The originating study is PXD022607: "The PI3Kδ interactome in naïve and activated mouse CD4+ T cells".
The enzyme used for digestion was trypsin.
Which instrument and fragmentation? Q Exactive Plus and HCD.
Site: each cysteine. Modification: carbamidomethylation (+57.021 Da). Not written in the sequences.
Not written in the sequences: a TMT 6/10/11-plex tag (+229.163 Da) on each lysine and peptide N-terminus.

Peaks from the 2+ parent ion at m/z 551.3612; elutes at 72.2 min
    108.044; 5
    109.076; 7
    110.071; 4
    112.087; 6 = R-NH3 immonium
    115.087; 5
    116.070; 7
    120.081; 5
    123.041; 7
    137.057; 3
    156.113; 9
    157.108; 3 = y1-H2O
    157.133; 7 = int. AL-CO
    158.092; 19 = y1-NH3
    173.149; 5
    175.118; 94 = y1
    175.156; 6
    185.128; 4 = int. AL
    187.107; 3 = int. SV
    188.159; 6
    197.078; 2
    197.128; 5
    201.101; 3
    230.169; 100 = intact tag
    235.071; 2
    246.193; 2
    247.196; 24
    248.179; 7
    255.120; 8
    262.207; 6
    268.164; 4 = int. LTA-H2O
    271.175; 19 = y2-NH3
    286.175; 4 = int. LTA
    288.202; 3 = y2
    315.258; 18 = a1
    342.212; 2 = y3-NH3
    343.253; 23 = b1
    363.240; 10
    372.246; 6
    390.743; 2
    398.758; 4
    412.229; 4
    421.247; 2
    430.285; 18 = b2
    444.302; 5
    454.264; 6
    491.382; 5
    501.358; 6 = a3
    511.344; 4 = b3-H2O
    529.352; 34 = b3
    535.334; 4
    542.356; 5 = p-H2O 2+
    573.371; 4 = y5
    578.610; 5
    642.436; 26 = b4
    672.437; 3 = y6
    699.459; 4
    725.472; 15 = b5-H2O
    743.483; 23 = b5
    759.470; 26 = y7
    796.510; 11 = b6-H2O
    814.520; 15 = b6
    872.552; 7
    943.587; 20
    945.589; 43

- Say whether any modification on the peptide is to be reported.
  No, there is none to report.

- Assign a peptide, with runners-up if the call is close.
  ISVLTALR - almost certain, 99%